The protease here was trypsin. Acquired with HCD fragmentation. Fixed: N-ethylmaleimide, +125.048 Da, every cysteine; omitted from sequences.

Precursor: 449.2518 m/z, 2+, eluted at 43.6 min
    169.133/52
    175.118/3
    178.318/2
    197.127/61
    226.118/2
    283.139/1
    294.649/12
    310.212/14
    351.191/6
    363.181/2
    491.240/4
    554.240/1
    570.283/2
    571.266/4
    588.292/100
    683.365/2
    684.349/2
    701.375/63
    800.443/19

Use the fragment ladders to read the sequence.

The 2+ precursor at m/z 449.2518 corresponds to a neutral mass of 896.489 Da.

y-ion ladder, read starting at the C-terminus, from H2O plus a proton (19.018):
y1 175.118: +156.100 = R
y3 363.181: +188.063 = maybe G + M, or S + T; order not shown
y4 491.240: +128.059 = Q
y5 588.292: +97.052 = P
y6 701.375: +113.083 = L/I
y7 800.443: +99.068 = V
The gap from the last y ion to the whole peptide (MH+) is 97.05, which corresponds to P

Take a proton (1.007) as the start and read the b series from the N-terminus:
b2 197.127: +196.120 = maybe P + V; order not shown
b3 310.212: +113.085 = L/I

Reading, N- to C-terminus: PVLPQ{188.063}R (unresolved stretches are given as masses). Any L could be I.

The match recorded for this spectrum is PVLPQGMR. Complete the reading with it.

GM accounts for the 188.063 gap (calc. 188.062).
Whole peptide: calculated 896.490 Da, measured 896.489.

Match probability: 99%
Fragment matches: y1 +R 175.118 | y3 +GM 363.181 | y4 +Q 491.240 | y5 +P 588.292 | y5++ 294.649 | y6 +L 701.375 | y6++ 351.191 | y7 +V 800.443 | b2 +PV 197.127 | b3 +L 310.212 | y5-NH3 571.266 | y6-NH3 684.349 | a2 169.133 | internal PQ 226.118 | internal PQG 283.139